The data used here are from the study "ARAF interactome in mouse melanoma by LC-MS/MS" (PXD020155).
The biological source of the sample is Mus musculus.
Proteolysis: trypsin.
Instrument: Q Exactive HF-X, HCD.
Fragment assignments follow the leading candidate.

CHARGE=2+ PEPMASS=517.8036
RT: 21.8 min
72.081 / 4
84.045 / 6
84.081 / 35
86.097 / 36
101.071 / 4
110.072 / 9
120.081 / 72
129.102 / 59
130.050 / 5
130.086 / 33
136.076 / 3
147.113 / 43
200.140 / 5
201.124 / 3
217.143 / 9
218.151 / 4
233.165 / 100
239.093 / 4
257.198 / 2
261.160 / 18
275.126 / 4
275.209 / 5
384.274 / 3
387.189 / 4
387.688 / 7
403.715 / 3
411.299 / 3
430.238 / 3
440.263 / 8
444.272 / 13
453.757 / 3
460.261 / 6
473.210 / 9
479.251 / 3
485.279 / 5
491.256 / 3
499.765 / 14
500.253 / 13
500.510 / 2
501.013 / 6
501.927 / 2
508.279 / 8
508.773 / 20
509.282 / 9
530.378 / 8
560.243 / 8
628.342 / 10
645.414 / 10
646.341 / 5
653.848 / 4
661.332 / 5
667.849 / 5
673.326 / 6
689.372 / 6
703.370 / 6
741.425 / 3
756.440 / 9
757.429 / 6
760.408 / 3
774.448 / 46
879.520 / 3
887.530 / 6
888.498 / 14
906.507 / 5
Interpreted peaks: 72.081 imm(V) | 84.045 imm(E-18) | 84.081 imm(K-17) | 86.097 imm(L/I) | 120.081 imm(F) | 129.102 y1-18 | 130.086 y1-17 | 147.113 y1 | 233.165 a2 | 257.198 y2-18 | 261.160 b2 | 275.209 y2 | 384.274 int RVK | 444.272 y7(2+) | 509.282 precursor-17(2+) | 530.378 y4 | 645.414 y5 | 661.332 b5 | 756.440 y6-18 | 757.429 y6-17 | 760.408 b6 | 774.448 y6 | 887.530 y7 | 888.498 b7
Leading candidate: FIEDRVKK - 99%
Modifications: none | Chemical formula: C47H79N13O13 | Explained intensity: 70% | Source protein: T-complex protein 1 subunit zeta (Cct6a, P80317) | Taxon: Mus musculus | Neutral mass: 1033.593 Da
Apparently also in the isolation window: RNSDSLPHRLSAAK (3+, m/z 517.95): 218.151 y2 | 473.210 b4 | 560.243 b5 | 673.326 b6 | 879.520 y8